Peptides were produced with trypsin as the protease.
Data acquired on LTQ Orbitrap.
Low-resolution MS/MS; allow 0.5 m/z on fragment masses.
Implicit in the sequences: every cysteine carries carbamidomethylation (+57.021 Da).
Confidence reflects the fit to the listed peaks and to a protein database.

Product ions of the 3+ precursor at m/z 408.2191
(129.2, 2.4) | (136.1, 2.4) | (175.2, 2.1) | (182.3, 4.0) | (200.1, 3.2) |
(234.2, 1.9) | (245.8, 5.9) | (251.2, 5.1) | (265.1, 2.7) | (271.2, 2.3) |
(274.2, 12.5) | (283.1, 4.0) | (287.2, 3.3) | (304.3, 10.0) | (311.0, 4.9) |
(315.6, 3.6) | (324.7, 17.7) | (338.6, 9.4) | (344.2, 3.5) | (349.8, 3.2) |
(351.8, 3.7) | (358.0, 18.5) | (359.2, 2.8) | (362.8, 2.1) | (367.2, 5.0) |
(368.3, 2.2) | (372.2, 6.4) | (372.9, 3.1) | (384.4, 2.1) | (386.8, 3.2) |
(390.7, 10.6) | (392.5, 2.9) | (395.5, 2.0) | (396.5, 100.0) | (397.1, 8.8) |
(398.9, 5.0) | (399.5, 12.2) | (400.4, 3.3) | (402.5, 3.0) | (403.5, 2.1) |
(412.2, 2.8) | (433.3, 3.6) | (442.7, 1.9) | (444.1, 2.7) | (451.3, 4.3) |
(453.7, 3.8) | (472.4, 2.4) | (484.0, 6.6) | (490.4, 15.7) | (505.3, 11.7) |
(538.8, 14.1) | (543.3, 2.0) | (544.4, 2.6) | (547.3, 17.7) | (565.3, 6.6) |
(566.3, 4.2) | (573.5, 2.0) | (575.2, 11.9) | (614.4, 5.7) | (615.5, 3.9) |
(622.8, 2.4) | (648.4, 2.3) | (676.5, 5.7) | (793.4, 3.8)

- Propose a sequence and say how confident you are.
  KGILYTGGEER
Reliability: 99%

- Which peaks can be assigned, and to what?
  136.1 -> imm. Y | 175.2 -> y1 | 274.2 -> y5^2 | 304.3 -> y2 | 324.7 -> y6^2 | 338.6 -> b6^2 | 397.1 -> y7-H2O^2 | 412.2 -> b4 | 433.3 -> y3 | 490.4 -> y4 | 538.8 -> y10-H2O^2 | 547.3 -> y5 | 575.2 -> b5 | 648.4 -> y6 | 676.5 -> b6

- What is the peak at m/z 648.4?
  Peak m/z 648.4 -> y6: the last 6 residues (TGGEER), charge 1+.

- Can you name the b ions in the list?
  b4, b5 and b6.

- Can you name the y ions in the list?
  y1, y2, y3, y4, y5 and y6.

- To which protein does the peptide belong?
  Uncharacterized protein (OsJ_36880, A3CJG4), residues 231 to 241 (not unique: other genes encoding it, 2).